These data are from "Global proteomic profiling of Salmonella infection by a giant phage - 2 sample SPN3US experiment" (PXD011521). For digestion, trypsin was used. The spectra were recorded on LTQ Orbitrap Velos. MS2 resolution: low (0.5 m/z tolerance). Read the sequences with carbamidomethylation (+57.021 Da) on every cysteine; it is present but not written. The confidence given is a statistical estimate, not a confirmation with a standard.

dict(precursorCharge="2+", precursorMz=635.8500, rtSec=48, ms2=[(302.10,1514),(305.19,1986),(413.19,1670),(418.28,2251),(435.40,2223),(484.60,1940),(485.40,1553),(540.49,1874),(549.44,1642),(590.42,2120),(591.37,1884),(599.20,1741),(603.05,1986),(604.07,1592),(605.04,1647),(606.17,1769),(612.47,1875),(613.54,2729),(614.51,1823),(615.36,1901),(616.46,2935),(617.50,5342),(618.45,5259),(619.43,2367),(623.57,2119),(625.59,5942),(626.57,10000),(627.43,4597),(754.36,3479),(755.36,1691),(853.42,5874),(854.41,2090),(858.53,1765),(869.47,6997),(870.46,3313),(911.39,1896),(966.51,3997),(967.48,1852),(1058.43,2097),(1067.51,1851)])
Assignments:
- y3, 305.19
- y4, 418.28
- y8, 858.53
- b3, 413.19
- b6, 754.36
- b7, 853.42
- b8, 966.51
- b9, 1067.51
- prec-H2O++, 626.57
- b6 iso1, 755.36
- b7 iso1, 854.41
- b8 iso1, 967.48
Match: (+26)-RDDEVIVLTGK
Certainty: leaning
Other contenders: none close
Precursor neutral mass: 1269.685 Da